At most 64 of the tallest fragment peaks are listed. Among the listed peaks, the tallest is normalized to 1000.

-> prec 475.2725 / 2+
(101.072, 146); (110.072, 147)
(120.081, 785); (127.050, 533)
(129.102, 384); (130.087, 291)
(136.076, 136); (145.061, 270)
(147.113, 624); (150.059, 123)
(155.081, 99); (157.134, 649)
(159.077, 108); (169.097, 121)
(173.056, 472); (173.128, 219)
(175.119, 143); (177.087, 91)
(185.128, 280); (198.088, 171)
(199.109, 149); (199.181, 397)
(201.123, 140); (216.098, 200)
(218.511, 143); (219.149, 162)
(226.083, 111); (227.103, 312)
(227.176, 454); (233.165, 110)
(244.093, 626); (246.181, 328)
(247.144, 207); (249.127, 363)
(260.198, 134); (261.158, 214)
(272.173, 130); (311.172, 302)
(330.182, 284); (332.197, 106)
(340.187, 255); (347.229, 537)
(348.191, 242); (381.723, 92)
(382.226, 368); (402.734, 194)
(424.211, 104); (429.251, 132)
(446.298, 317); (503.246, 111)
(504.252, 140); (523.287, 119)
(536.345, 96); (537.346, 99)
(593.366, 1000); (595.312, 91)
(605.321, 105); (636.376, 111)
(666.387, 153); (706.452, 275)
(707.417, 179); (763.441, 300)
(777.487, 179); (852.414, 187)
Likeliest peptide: GDALFVTVK (firm, 99%)
Chemical formula: C44H72N10O13 | Monoisotopic mass: 948.5280 Da | Error: +2.5 ppm | Backbone bonds with an ion: 7 of 8 | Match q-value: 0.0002
Ions assigned: 120.081 (immonium F), 129.102 (y1-H2O), 130.087 (y1-NH3), 145.061 (a2), 147.113 (y1), 173.056 (b2), 216.098 (a3), 226.083 (b3-H2O), 244.093 (b3), 246.181 (y2), 330.182 (internal-FVT-H2O), 332.197 (internal-ALF), 347.229 (y3), 348.191 (internal-FVT), 446.298 (y4), 593.366 (y5), 706.452 (y6), 777.487 (y7)
Further peaks fit a co-eluting peptide: FPAIVYGGK/2 at m/z 476.27, with 261.158 (y3), 429.251 (b4), 523.287 (y5), 636.376 (y6)

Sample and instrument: Protein digestion was performed with trypsin. Instrument | Q Exactive.